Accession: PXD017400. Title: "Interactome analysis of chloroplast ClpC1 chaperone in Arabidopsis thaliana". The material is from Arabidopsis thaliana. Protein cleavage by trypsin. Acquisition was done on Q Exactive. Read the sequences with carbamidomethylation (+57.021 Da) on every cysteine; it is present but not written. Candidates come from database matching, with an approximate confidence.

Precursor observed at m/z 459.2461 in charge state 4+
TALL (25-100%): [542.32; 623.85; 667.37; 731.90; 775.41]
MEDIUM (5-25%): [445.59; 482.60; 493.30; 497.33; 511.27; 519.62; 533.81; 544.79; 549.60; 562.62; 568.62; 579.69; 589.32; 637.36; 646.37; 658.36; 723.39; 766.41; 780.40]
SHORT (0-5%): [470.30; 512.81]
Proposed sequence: IGNSESYGSELLRRPR
Estimated probability: 0.90
Competing matches: none close
PTMs: none
Formula: C77H128N26O26
Calculated mass: 1832.9493 Da
Cleavages seen: 6 of 15
Observed mass: 1832.955 Da
Assigned peaks: 470.30 (y7²⁺) | 533.81 (y9-NH3²⁺) | 542.32 (y9²⁺) | 623.85 (y10²⁺) | 658.36 (y11-H2O²⁺) | 667.37 (y11²⁺) | 723.39 (y12-NH3²⁺) | 731.90 (y12²⁺) | 766.41 (y13-H2O²⁺) | 775.41 (y13²⁺)